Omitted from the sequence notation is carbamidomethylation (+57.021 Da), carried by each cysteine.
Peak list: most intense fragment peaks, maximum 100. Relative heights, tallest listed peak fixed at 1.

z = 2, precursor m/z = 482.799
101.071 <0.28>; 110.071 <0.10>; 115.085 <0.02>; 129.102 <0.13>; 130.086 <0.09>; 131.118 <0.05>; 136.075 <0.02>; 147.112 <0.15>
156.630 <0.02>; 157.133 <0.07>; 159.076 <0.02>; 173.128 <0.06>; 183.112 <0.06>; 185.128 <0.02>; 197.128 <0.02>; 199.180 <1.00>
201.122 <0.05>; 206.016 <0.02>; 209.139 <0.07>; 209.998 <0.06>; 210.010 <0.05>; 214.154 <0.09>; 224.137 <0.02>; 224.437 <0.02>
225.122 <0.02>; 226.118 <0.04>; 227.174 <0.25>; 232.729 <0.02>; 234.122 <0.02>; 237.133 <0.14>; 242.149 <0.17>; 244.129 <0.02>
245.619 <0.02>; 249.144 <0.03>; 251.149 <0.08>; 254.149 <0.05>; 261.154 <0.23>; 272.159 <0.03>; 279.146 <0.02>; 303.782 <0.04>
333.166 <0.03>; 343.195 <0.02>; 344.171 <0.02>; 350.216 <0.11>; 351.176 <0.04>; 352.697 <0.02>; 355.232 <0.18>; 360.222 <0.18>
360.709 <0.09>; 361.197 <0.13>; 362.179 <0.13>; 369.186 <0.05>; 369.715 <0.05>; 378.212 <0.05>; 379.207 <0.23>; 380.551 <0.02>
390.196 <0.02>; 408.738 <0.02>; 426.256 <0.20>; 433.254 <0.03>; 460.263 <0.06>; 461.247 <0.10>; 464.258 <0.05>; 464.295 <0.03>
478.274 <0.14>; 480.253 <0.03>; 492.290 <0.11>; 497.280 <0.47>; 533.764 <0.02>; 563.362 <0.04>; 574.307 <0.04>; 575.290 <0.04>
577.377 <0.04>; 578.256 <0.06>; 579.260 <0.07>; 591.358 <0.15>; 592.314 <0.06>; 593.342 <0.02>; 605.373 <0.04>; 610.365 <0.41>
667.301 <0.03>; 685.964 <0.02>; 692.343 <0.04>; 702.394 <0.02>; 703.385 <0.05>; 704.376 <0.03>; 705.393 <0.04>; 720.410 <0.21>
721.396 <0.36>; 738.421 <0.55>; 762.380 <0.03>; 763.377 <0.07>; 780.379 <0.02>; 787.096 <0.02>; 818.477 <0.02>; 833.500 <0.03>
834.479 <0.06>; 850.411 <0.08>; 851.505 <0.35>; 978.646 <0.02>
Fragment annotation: 101.071 is immonium Q; 110.071 is immonium H; 129.102 is y1-H2O; 130.086 is y1-NH3; 147.112 is y1; 199.180 is a2; 209.139 is int HV-CO; 214.154 is int LQ-CO; 227.174 is b2; 237.133 is int HV; 242.149 is int LQ; 244.129 is y2-NH3; 249.144 is y4^2+; 251.149 is int IH; 261.154 is y2; 343.195 is y3-NH3; 350.216 is int IHV; 351.176 is int HVN; 355.232 is b3; 360.222 is y3; 369.715 is y6^2+; 379.207 is int QIH; 426.256 is y7^2+; 464.258 is int IHVN; 478.274 is int QIHV; 480.253 is y4-NH3; 492.290 is int LQIH; 497.280 is y4; 577.377 is a5; 593.342 is y5-NH3; 605.373 is b5; 610.365 is y5; 721.396 is y6-NH3; 738.421 is y6; 818.477 is b7; 834.479 is y7-NH3; 851.505 is y7
Top candidate: ILQIHVNK (very strong, 99%)
Mods: none; Calculated mass: 963.5866 Da; Cleavages seen: 7 of 7; Precursor neutral mass: 963.583 Da; Cleavage: one end was not made by the enzyme

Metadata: The sample material stems from Actinia fragacea. Digestion protease: trypsin. Spectra were acquired by HCD fragmentation; the instrument was Q Exactive HF.